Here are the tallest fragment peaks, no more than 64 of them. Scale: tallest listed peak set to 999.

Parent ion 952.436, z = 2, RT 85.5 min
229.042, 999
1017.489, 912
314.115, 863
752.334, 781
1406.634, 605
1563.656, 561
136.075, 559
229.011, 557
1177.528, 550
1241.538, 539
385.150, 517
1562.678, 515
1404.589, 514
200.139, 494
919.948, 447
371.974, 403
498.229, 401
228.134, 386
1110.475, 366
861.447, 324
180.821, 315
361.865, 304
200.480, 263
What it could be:
  C[+39.9949]VAALSAAC[+57.0215]PQEAASTASR (40%)
  something else (60%)
Ion assignments: 314.115: b3, 385.150: b4, 498.229: b5, 1017.489: y10, 1177.528: y11, 1241.538: b12, 1406.634: y14

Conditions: The material is from Homo sapiens. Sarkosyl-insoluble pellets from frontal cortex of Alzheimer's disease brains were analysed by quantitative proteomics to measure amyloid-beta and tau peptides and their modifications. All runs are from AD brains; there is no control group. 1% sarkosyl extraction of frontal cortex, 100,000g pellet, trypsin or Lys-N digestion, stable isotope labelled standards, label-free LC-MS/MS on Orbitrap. Sample details: material: frontal cortex; clinical group: Alzheimer's disease. For digestion, trypsin was used. Acquisition: HCD on Orbitrap Eclipse.